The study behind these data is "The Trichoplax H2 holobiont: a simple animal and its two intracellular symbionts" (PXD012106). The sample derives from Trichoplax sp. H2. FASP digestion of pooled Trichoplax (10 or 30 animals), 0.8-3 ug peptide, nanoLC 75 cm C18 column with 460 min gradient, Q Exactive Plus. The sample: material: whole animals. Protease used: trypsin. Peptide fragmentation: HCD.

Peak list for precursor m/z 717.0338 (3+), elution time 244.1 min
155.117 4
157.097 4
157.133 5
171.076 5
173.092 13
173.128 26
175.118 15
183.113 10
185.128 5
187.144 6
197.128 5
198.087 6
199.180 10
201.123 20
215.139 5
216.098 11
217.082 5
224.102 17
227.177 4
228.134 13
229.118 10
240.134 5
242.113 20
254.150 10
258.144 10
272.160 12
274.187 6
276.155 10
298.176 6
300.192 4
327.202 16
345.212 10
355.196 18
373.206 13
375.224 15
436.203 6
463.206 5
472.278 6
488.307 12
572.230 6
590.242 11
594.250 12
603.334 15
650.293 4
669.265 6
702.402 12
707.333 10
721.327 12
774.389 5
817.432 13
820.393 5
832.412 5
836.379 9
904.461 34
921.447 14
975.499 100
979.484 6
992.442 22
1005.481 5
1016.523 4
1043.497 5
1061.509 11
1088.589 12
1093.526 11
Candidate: ATSIVSTEGNTIASDVDLVEK, 0.99
Share of listed intensity explained: 64%
Observed mass: 2148.080 Da
Order taken from the database: A1-T2, S3-I4, S6-T11, E20-K21
Fragment annotation:
157.133 → int. IA-28
173.092 → b2
173.128 → int. SI-28
183.113 → int. SI-18
185.128 → int. IA
187.144 → int. TI-28
197.128 → int. TI-18
198.087 → int. NT-18
201.123 → int. SI
215.139 → int. TI
216.098 → int. NT
229.118 → int. DL
242.113 → b3-18
254.150 → int. IAS-18
258.144 → y2-18
272.160 → int. IAS
276.155 → y2
300.192 → int. SIV
345.212 → a4
355.196 → b4-18
373.206 → b4
375.224 → y3
472.278 → b5
488.307 → y4
603.334 → y5
702.402 → y6
817.432 → y7
904.461 → y8
975.499 → y9
1043.497 → b11-18
1061.509 → b11
1088.589 → y10